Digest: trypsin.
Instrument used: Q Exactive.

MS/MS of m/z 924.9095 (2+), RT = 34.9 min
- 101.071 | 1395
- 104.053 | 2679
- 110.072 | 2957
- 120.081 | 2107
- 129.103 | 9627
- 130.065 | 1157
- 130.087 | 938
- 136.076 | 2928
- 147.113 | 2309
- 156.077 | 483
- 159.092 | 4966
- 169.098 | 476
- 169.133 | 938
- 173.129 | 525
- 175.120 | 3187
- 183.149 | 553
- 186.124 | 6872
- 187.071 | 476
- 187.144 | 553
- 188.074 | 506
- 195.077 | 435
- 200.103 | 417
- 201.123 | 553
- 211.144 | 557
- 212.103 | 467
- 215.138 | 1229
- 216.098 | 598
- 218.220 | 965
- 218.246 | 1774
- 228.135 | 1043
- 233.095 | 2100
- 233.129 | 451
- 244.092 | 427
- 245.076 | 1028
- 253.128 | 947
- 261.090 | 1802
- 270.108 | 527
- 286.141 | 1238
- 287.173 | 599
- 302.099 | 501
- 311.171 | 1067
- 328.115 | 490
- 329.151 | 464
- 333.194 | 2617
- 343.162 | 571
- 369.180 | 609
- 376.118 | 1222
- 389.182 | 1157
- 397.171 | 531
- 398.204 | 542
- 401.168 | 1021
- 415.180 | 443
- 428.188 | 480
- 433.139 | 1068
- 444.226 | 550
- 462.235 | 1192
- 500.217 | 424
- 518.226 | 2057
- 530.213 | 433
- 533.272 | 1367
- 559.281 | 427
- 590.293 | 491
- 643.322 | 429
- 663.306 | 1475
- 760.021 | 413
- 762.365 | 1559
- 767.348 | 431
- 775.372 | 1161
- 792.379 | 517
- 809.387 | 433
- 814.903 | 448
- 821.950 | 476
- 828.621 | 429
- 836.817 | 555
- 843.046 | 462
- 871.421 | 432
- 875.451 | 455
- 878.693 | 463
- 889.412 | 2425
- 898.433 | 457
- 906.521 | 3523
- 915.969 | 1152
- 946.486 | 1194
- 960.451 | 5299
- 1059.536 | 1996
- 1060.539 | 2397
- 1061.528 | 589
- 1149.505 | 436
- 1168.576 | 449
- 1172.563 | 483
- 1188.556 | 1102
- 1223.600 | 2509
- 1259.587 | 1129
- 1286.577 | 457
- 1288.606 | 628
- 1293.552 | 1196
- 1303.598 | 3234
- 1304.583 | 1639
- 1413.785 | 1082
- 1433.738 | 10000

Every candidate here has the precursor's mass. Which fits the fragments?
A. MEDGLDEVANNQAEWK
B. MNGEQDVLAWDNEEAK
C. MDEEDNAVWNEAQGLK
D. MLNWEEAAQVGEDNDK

A: MEDGLDEVANNQAEWK. Matches (b and y ions) = 13 for A, 1 for B, 2 for C and 3 for D.

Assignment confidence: almost certain
Interpreted peaks:
101.071 → immonium Q
104.053 → immonium M
129.103 → y1-18
130.087 → y1-17
147.113 → y1
159.092 → immonium W
233.095 → a2
261.090 → b2
286.141 → int DGL
302.099 → int EDG
333.194 → y2
376.118 → b3
401.168 → int DGLD
415.180 → int EDGL
428.188 → int ANNQ
433.139 → b4
444.226 → y3-18
462.235 → y3
533.272 → y4
643.322 → y5-18
775.372 → y6
871.421 → y7-18
889.412 → y7
960.451 → y8
1059.536 → y9
1060.539 → y9 M+1
1188.556 → y10
1286.577 → y11-17
1303.598 → y11